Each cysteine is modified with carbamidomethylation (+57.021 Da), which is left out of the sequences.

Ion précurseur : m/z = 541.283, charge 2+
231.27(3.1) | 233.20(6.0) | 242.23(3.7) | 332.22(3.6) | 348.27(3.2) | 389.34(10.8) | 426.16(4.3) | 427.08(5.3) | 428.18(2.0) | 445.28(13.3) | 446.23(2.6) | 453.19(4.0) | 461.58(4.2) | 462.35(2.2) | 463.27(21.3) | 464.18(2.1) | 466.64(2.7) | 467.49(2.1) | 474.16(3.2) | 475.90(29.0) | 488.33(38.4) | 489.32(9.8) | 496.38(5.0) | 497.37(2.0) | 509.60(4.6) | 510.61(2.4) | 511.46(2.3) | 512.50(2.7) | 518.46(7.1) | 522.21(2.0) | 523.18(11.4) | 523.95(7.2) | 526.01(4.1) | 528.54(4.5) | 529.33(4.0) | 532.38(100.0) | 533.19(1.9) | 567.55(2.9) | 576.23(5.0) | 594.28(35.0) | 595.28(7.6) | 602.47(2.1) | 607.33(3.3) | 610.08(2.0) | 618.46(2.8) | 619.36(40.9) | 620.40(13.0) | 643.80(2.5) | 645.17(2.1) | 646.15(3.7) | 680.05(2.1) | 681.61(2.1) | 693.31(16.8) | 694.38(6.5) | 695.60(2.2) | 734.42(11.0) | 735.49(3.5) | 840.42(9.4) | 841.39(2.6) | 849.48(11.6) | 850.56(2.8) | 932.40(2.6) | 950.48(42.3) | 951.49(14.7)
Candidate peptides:
  KIFVMDDTL, 0.99
Modifications: none | Share of listed intensity explained: 79% | Cleavages seen: 7 of 8
Annotation: 233.20 is y2 +TL, 348.27 is y3 +D, 463.27 is y4 +D, 594.28 is y5 +M, 693.31 is y6 +V, 840.42 is y7 +F, 242.23 is b2 +KI, 389.34 is b3 +F, 488.33 is b4 +V, 619.36 is b5 +M, 734.42 is b6 +D, 849.48 is b7 +D, 950.48 is b8 +T, 475.90 is b8 2+, 445.28 is y4-H2O, 576.23 is y5-H2O, 932.40 is b8-H2O, 532.38 is parent-H2O 2+, 446.23 is y4-H2O 13C, 464.18 is y4 13C, 489.32 is b4 13C, 595.28 is y5 13C, 620.40 is b5 13C, 694.38 is y6 13C, 735.49 is b6 13C, 841.39 is y7 13C, 850.56 is b7 13C, 951.49 is b8 13C

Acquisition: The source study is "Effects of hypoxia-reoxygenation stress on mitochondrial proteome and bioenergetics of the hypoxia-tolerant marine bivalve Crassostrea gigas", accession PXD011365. Taxon: Magallana gigas. Sample conditions: material: gill mitochondria; extract: phosphoprotein-enriched mitochondrial proteins. Protein digestion was performed with trypsin. Fragment masses are of low resolution, good to about 0.5 m/z.